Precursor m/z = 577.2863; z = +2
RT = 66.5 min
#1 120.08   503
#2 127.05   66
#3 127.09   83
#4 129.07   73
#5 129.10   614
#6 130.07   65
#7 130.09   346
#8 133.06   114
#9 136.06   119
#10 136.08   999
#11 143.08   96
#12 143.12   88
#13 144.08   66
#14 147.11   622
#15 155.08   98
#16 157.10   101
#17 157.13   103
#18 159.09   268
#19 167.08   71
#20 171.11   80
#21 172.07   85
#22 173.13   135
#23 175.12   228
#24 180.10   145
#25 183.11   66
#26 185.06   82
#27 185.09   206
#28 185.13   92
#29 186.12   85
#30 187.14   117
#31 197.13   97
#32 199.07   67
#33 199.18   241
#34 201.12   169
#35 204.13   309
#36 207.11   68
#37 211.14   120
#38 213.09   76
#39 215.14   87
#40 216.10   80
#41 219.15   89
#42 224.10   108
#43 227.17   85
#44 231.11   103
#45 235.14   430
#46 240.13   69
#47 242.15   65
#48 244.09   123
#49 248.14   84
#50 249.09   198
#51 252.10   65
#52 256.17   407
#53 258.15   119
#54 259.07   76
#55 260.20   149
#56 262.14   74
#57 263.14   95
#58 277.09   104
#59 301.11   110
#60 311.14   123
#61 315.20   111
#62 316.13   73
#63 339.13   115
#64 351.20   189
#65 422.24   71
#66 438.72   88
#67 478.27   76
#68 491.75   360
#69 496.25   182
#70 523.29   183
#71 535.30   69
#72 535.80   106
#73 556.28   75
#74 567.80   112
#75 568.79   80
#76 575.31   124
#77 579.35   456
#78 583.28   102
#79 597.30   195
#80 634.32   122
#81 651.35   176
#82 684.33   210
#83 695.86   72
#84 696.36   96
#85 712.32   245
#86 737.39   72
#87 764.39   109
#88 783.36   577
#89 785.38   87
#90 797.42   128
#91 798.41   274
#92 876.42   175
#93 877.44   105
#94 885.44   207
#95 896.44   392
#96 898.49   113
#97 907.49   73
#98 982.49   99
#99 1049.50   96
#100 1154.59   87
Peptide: NGPSFQTAFGK (0.99)
Mods: none | Theoretical neutral mass: 1152.5564 Da | Intensity explained: 28% | Backbone bonds with an ion: 9 of 10 | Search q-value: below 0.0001 | Protein: Intermembrane lipid transfer protein VPS13C (VPS13C, Q709C8) | Residues: 1001-1011 | Organism: Homo sapiens | Neutral mass: 1152.558 Da
Peak assignments:
mz,ion
120.08,imm. F
129.10,y_1-H2O
130.09,y_1-NH3
144.08,a_2
147.11,y_1
172.07,b_2
186.12,y_2-H2O
204.13,y_2
252.10,b_3-NH3
339.13,b_4-NH3
351.20,y_3
422.24,y_4
491.75,y_9²⁺
523.29,y_5
634.32,y_6-NH3
651.35,y_6
798.41,y_7
885.44,y_8
982.49,y_9
Probable second peptide in the scan: AAIIADSSTFR [z=2] - b_2 143.08, y_1 175.12, b_3 256.17, y_5 597.30, y_6 712.32, y_7 783.36, y_8 896.44

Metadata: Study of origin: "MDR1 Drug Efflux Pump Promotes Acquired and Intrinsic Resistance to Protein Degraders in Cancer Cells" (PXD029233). Biological source: Homo sapiens. Experimental condition: strain: SUM159; material: cancer cells; resistance: MZ1-resistant; extract: total proteome. Cleavage enzyme: trypsin. Precursor fragmentation: HCD.